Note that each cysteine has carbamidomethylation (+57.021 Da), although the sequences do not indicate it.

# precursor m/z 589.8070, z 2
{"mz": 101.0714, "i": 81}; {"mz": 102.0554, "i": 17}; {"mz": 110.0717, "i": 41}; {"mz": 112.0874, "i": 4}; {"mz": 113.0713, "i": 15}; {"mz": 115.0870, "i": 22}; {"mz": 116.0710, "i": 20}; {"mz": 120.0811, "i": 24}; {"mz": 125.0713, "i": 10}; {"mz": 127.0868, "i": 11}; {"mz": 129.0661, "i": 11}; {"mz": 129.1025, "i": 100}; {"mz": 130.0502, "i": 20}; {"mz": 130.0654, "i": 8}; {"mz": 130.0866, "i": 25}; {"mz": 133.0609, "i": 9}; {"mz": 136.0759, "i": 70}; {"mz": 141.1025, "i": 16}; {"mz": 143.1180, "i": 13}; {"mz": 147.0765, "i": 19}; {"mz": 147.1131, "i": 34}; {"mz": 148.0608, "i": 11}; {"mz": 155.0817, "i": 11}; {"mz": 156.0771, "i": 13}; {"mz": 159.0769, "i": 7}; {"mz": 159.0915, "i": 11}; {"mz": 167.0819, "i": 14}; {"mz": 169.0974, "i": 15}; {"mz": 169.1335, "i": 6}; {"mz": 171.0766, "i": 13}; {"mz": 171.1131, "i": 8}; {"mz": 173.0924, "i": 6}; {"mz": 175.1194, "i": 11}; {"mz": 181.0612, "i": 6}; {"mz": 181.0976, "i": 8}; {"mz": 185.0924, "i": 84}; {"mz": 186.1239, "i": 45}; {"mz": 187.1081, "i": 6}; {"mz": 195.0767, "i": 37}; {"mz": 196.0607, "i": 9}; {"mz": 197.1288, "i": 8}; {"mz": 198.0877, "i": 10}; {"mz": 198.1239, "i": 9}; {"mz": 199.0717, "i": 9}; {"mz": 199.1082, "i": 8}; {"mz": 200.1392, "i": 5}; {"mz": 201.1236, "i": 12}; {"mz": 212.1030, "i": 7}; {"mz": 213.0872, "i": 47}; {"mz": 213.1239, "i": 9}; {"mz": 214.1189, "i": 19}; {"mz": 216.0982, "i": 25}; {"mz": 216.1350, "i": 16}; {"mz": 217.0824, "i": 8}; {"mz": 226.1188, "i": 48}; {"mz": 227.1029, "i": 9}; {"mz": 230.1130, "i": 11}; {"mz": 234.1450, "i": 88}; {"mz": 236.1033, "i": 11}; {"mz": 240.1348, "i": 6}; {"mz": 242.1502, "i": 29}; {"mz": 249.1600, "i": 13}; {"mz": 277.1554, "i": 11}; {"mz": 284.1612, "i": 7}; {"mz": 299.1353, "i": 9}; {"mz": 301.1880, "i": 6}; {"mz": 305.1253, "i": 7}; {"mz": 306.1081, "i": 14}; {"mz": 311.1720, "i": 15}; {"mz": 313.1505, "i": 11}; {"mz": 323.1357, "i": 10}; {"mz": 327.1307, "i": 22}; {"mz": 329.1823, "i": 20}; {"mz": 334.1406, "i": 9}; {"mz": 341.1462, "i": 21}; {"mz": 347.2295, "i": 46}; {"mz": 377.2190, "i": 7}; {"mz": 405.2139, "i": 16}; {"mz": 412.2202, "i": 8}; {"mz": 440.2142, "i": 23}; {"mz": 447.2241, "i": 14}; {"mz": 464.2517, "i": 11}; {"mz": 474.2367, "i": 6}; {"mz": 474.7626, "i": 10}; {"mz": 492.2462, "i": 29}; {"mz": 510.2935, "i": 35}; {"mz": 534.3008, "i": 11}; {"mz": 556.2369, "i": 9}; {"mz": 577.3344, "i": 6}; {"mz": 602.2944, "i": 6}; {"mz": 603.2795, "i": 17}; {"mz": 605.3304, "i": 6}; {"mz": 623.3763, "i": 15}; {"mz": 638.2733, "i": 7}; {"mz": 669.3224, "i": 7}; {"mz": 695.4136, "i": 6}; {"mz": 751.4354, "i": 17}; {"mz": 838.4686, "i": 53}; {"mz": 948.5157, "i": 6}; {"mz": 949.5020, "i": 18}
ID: DPQSGALYISK (99%)
Modifications: none
Chemical formula: C52H83N13O18
Theoretical neutral mass: 1177.5979 Da
Error: +1.3 ppm
Bonds covered: 8 of 10
From protein: CD48 antigen (CD48, P09326)
Location: 88-98
Taxon: Homo sapiens
Measured neutral mass: 1177.599 Da
Order not fixed by the main ion series: D1-P2, G5-A6
Fragment ions: 147.1131 (y1 +K), 234.1450 (y2 +S), 347.2295 (y3 +I), 510.2935 (y4 +Y), 623.3763 (y5 +L), 751.4354 (y7 +GA), 838.4686 (y8 +S), 213.0872 (b2 +DP), 341.1462 (b3 +Q), 556.2369 (b6 +SGA), 669.3224 (b7 +L), 129.1025 (y1-H2O), 130.0866 (y1-NH3), 216.1350 (y2-H2O), 948.5157 (y9-H2O), 949.5020 (y9-NH3), 474.7626 (y9-H2O++), 195.0767 (b2-H2O), 323.1357 (b3-H2O), 185.0924 (a2), 313.1505 (a3), 198.0877 (internal SGA-H2O), 216.0982 (internal SGA), 242.1502 (internal GAL), 329.1823 (internal SGAL), 405.2139 (internal GALY), 101.0714 (imm(Q)), 136.0759 (imm(Y))

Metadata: The sample is from Homo sapiens. Sample conditions: strain: EBV-transformed B-lymphoblastoid cell line; material: cells; medium: RPMI with 10% fetal calf serum; extract: HLA-DQ bound peptides, anti-DQ affinity purification and acid elution; method: nano-LC C18, Q Exactive data-dependent acquisition, positive mode. These are HCD spectra.